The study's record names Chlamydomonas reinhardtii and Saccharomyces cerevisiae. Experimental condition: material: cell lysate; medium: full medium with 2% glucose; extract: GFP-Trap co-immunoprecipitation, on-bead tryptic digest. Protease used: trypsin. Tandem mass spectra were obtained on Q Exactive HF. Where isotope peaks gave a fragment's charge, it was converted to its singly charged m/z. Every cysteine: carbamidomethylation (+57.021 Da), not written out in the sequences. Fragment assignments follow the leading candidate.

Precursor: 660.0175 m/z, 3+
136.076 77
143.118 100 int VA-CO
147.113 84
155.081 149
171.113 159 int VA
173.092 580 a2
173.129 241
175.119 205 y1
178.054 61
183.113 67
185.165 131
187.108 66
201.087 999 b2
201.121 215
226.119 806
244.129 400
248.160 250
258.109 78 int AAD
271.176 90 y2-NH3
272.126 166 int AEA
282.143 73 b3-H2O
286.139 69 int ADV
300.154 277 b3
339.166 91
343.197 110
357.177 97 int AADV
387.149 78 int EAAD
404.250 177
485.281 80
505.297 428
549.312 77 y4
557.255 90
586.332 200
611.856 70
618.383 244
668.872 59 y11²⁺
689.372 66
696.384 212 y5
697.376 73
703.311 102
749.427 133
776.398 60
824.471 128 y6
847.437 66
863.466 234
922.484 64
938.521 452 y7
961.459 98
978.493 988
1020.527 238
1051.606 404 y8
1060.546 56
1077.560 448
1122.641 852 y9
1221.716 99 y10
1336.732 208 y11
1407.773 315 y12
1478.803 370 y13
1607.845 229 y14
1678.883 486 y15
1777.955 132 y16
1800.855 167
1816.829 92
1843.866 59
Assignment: AEVAEAADVALNKFNFLR
P(correct): 0.99
Competing matches: nothing close
Modifications: none | Chemical formula: C89H140N24O27 | Precursor mass error: -0.7 ppm | Bonds covered: 14 of 17 | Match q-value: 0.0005 | Source protein: Homocitrate dehydratase, mitochondrial (ACO2, P39533) | Location: 310-327 | Neutral mass: 1977.031 Da | Order not shown by the fragments: A1-E2, N15-L17